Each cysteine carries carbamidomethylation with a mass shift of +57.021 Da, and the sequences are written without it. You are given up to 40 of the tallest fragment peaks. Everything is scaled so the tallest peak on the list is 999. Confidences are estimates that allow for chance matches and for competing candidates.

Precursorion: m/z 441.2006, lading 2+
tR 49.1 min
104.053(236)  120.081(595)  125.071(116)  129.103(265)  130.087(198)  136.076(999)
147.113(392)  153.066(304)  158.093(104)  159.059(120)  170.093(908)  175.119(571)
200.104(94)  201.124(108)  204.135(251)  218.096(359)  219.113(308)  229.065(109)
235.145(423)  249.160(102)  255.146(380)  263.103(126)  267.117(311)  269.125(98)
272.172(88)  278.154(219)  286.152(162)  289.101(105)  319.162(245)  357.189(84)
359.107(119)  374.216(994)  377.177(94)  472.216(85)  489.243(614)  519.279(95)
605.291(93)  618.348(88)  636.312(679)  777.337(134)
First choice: NMFDAQR
Estimated confidence: 99%
Mods: none
Molecular formula: C36H56N12O12S
Calculated monoisotopic mass: 880.3861 Da
Intensity explained: 42%
Observed mass: 880.387 Da
What each peak is: 104.053 imm. M | 120.081 imm. F | 158.093 y1-NH3+ | 175.119 y1+ | 200.104 int AQ | 218.096 a2+ | 229.065 b2-NH3+ | 263.103 int FD | 286.152 y2-NH3+ | 357.189 y3-NH3+ | 374.216 y3+ | 472.216 y4-NH3+ | 489.243 y4+ | 636.312 y5+

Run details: Derived from Fusobacterium nucleatum subsp. nucleatum ATCC 23726. Experimental condition: strain: ATCC 23726; material: cells; genome: NZ_CP028109.1. Protease: trypsin. Measured on Orbitrap Fusion (HCD).